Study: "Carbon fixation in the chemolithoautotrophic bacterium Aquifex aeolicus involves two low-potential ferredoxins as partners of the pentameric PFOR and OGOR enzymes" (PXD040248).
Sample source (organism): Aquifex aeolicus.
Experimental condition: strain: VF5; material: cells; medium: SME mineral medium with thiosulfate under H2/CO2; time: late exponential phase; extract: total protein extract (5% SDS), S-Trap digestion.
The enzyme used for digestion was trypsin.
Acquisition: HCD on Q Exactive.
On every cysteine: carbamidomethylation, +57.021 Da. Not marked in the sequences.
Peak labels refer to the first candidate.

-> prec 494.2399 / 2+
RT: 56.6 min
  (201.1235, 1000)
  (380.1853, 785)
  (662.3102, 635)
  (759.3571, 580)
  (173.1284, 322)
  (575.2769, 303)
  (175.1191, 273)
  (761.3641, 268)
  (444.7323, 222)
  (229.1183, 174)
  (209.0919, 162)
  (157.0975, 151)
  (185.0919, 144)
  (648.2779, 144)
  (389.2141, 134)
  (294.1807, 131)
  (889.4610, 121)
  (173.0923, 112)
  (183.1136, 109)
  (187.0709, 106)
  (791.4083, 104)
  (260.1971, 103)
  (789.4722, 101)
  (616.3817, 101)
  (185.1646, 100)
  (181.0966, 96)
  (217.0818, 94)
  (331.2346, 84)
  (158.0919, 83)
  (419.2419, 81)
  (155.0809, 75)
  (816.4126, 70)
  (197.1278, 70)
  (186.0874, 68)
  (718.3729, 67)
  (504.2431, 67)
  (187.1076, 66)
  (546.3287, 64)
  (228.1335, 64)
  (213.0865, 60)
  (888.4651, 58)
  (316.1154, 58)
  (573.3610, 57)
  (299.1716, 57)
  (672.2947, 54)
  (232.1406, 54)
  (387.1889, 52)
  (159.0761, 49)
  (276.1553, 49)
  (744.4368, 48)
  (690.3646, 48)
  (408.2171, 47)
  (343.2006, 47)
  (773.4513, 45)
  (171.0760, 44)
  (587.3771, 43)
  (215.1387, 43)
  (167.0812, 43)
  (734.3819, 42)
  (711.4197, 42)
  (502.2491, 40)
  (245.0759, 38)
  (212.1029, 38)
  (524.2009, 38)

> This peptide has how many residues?
It has 9 residues.

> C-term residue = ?
Residue: arginine (R).

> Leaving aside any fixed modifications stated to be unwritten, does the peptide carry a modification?
No, none to report.

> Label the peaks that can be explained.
{"y1": 175.1191, "y3": 389.2141, "y4": 504.2431, "y5": 575.2769, "y6": 662.3102, "y7": 759.3571, "y7²⁺": 380.1853, "b2": 229.1183, "y1-NH3": 158.0919, "a2": 201.1235, "PS-CO internal": 157.0975, "SA internal": 159.0761, "PS-H2O internal": 167.0812, "PS internal": 185.0919, "AD internal": 187.0709}

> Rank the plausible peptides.
DLPSADVDR (0.99)

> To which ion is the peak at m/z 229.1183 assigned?
m/z 229.1183: b2, the first 2 residues (DL), charge 1+.